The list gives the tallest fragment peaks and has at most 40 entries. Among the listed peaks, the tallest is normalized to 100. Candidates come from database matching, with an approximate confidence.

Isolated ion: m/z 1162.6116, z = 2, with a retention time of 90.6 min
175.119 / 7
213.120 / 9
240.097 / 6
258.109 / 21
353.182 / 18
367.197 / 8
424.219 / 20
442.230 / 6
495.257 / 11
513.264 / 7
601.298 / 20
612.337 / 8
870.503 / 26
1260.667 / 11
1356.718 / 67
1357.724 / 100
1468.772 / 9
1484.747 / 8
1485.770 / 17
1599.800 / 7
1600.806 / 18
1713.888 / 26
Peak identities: 175.119 y1, 870.503 y8, 1356.718 y12, 1599.800 y14, 258.109 b2, 442.230 b4, 513.264 b5, 612.337 b6, 240.097 b2-H2O, 353.182 b3-H2O, 424.219 b4-H2O, 495.257 b5-H2O, 1357.724 y12 13C
Peptide call: EQLAAVLDQPPYEPITGVEVR, probability 0.90
PTMs: none; Molecular formula: C104H166N26O34; Cleavages seen: 8 of 20; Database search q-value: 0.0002; Observed mass: 2323.209 Da; Residues whose order the peaks leave open: E1-Q2, L3-A4, D8-Q9, P10-E13, P14-V20

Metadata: Sample from Microbacterium sp. The sample: strain: HG3. Proteins were proteolysed with trypsin. Spectrometer: Q Exactive HF.